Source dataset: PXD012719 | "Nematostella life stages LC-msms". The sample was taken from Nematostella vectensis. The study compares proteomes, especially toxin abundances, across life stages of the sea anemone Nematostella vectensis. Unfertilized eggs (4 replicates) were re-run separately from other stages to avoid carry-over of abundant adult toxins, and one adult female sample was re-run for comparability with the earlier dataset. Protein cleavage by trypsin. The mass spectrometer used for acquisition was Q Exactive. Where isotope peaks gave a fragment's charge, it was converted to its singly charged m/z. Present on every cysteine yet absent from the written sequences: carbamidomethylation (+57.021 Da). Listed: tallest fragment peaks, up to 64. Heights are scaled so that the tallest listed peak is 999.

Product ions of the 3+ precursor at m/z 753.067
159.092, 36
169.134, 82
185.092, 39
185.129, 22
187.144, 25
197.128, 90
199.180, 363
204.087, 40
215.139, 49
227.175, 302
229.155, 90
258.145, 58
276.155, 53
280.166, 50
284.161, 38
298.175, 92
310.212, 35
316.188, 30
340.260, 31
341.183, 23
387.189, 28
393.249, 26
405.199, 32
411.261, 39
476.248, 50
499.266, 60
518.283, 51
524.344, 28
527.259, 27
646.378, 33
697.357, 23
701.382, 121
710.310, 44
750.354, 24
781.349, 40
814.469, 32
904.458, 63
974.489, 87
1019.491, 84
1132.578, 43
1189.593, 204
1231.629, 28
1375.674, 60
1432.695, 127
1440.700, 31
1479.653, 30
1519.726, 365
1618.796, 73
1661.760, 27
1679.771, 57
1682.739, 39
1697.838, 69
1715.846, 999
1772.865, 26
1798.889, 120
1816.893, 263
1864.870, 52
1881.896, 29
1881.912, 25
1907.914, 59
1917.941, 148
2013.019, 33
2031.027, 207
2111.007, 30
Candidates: {"LLLTTPVSGWGLDEEKLEEK": "almost certain, 99%"}
PTMs: none | Calculated mass: 2256.1889 Da | Bond coverage: 16 of 19 | Measured neutral mass: 2256.179 Da
Assigned peaks: 159.092 imm(W) | 169.134 internal PV-CO | 187.144 internal LT-CO | 197.128 internal PV | 199.180 a2 | 215.139 internal LT | 227.175 b2 | 258.145 y2-H2O | 276.155 y2 | 280.166 internal TPV-H2O | 284.161 internal PVS | 298.175 internal TPV | 316.188 internal LTT | 340.260 b3 | 341.183 internal PVSG | 387.189 y3-H2O | 405.199 y3 | 518.283 y4 | 524.344 b5-H2O | 527.259 internal PVSGW | 646.378 y5 | 904.458 y7 | 1019.491 y8 | 1132.578 y9 | 1189.593 y10 | 1375.674 y11 | 1432.695 y12 | 1519.726 y13 | 1618.796 y14 | 1697.838 y15-H2O | 1715.846 y15 | 1798.889 y16-H2O | 1816.893 y16 | 1917.941 y17 | 2013.019 y18-H2O | 2031.027 y18